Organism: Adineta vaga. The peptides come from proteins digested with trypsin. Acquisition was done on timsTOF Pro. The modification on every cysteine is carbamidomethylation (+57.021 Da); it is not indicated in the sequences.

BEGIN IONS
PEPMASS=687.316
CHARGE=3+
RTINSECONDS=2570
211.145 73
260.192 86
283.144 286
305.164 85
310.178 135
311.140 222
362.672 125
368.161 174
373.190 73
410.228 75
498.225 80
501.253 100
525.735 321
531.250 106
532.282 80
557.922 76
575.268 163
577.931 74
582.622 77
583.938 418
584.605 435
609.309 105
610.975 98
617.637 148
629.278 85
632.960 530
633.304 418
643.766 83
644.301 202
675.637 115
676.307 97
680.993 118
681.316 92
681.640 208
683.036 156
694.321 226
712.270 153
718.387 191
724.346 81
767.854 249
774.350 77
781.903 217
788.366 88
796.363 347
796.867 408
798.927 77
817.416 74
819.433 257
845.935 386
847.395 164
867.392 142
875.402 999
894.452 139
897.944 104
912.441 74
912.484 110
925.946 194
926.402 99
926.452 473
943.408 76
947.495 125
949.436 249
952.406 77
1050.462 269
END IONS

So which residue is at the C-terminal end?
Arginine, symbol R.

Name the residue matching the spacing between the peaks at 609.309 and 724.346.
Taking the difference yields 115.037, in agreement with aspartate (D), residue mass 115.027.

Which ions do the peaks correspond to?
a2 283.144; y4++ 305.164; b2 311.140; y5++ 362.672; b3 368.161; y9++ 525.735; y10++ 575.268; y16+++ 583.938; y4 609.309; y17+++ 632.960; precursor-H2O+++ 681.316; precursor-NH3+++ 681.640; y12++ 694.321; y5 724.346; y13++ 767.854; b7 774.350; y14++ 796.363; y14++ M+1 796.867; y16++ 875.402; b17++ 943.408; y9 1050.462

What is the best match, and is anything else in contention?
YFGTGFTHVPGGDDYRN(+0.98)R - very high, 98%